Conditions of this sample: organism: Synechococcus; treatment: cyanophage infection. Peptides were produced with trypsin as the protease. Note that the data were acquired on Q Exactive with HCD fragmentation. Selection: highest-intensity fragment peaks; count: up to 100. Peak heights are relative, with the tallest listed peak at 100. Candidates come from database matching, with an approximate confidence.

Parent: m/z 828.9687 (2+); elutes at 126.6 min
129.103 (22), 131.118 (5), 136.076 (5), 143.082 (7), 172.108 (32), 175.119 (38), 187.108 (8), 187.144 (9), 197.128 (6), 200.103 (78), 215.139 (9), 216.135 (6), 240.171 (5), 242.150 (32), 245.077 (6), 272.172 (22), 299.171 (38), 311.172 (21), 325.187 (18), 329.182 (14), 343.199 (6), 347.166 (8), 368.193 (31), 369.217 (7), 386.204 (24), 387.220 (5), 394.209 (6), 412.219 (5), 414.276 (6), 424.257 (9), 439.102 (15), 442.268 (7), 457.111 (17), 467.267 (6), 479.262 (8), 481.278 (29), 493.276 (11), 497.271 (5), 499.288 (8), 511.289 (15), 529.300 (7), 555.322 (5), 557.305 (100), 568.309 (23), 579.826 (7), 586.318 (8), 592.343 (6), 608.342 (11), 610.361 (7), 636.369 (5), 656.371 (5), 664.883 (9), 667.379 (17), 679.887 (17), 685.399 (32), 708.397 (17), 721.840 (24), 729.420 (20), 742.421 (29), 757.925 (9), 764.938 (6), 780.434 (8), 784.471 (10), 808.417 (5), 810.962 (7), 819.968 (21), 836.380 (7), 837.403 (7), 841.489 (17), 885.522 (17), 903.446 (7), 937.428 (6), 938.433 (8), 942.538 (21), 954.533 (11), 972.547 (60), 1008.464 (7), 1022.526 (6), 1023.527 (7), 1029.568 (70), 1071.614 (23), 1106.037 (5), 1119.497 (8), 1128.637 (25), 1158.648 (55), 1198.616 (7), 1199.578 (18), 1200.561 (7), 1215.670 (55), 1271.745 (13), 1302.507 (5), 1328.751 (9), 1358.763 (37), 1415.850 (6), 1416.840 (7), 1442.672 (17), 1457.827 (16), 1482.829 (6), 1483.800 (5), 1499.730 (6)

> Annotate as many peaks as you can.
m/z 175.119: y1
m/z 347.166: y3
m/z 557.305: y5
m/z 784.471: y7
m/z 885.522: y8
m/z 1071.614: y10
m/z 1158.648: y11
m/z 579.826: y11++
m/z 1271.745: y12
m/z 636.369: y12++
m/z 1358.763: y13
m/z 679.887: y13++
m/z 1457.827: y14
m/z 729.420: y14++
m/z 764.938: y15++
m/z 200.103: b2
m/z 299.171: b3
m/z 386.204: b4
m/z 499.288: b5
m/z 586.318: b6
m/z 1482.829: b15
m/z 368.193: b4-H2O
m/z 481.278: b5-H2O
m/z 568.309: b6-H2O
m/z 667.379: b7-H2O
m/z 954.533: b10-H2O
m/z 172.108: a2
m/z 819.968: precursor-H2O++
m/z 187.108: internal VS

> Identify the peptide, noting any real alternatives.
[Carbamidomethyl]-AAVSLSVSTVKPLGDR
Certainty: 0.90

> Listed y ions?
y1, y3, y5, y7, y8, y10, y11, y12, y13, y14 and y15.

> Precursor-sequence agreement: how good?
The error is +1.3 ppm, given a calculated m/z of 828.9676.